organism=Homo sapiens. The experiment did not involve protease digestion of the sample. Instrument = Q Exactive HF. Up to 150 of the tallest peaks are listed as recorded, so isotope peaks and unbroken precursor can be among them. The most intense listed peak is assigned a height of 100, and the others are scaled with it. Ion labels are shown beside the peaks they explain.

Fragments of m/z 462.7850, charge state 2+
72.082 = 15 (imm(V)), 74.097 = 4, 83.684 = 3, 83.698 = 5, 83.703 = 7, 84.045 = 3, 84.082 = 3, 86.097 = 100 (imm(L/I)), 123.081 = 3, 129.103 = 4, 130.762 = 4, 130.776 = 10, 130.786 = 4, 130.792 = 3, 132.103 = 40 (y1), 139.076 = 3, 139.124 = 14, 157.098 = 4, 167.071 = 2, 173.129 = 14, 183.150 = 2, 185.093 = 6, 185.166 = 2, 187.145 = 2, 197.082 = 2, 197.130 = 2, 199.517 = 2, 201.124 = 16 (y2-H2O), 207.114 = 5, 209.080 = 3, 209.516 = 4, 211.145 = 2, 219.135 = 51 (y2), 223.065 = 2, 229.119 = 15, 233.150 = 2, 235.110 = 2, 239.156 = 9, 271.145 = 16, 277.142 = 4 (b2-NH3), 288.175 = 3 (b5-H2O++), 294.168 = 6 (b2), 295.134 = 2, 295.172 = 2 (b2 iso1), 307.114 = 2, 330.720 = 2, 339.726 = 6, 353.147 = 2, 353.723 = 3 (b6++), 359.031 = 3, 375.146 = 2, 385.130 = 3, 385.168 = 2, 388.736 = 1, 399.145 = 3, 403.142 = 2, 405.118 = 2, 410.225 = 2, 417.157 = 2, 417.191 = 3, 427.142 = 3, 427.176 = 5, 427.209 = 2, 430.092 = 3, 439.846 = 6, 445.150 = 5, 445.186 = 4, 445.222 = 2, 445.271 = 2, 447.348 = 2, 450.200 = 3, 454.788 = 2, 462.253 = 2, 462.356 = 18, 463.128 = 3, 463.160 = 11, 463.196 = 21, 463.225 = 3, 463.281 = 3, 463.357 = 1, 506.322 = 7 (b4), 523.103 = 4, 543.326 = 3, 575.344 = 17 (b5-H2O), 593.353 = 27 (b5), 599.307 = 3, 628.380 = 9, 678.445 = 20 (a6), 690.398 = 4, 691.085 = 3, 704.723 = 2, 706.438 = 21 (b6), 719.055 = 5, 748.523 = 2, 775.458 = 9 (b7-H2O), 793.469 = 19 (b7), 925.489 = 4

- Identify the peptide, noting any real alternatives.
  HRIVSISL
Confidence: 0.95

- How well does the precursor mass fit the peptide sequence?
  m/z calculated: 462.7849. Resulting error: +0.2 ppm.